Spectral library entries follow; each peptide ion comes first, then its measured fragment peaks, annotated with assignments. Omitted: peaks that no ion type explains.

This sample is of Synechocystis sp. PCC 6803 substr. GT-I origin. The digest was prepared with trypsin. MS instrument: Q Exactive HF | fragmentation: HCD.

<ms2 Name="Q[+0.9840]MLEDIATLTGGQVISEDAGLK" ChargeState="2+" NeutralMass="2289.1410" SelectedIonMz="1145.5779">
<mz_values>216.098 243.134 245.131 261.091 356.164 358.160 388.255 489.202 503.283 600.234 618.245 713.317 719.357 832.443 885.404 931.509 1116.588 1173.612 1274.658 1387.746 1488.792 1559.830 1787.944</mz_values>
<intensity_values>14 16 11 15 13 25 15 11 13 25 21 12 42 19 16 15 24 80 100 32 53 57 11</intensity_values>
<label>"int(TGG)" "int(LE)" "int(ML)" "b(2)+" "b(3)-H2O+" "int(LED)" "y(4)+" "int(MLED)" "y(5)+" "b(5)-H2O+" "b(5)+" "b(6)-H2O+" "y(7)+" "y(8)+" "b(8)-H2O+" "y(9)+" "y(11)+" "y(12)+" "y(13)+" "y(14)+" "y(15)+" "y(16)+" "y(18)+"</label>
</ms2>
Match probability: 0.99